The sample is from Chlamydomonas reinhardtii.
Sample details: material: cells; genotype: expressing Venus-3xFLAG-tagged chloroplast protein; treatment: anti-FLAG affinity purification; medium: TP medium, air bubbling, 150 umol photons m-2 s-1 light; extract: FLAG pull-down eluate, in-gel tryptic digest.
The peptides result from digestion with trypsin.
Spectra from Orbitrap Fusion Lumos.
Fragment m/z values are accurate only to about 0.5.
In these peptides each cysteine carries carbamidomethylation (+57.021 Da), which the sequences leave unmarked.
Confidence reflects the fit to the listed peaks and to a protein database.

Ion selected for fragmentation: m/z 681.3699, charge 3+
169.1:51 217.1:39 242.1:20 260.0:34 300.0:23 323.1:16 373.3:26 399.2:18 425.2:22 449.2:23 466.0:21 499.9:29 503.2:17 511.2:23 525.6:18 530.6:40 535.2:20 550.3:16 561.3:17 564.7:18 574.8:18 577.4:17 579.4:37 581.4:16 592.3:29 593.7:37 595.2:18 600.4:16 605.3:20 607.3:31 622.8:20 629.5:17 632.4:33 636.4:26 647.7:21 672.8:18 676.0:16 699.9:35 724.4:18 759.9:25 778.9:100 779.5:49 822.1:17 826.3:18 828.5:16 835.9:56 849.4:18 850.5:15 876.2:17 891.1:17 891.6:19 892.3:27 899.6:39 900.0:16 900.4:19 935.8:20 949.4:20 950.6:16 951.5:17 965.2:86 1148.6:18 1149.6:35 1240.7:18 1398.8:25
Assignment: IMQISAHLAQNKKDFAAR
Match confidence: 99%
Mods: none
Monoisotopic mass: 2041.0891 Da
Explained intensity: 28%
From protein: 30S ribosomal protein S15 (CHLRE_06g264300v5, A8HWZ8)
Position in protein: 71-88
Species: Chlamydomonas reinhardtii
Matched peaks: 217.1 [a2], 373.3 [b3], 561.3 [y5-H2O], 574.8 [y10^2], 579.4 [y5], 699.9 [y12^2], 778.9 [y14^2], 835.9 [y15^2], 965.2 [y17^2], 1148.6 [y10], 1398.8 [y12]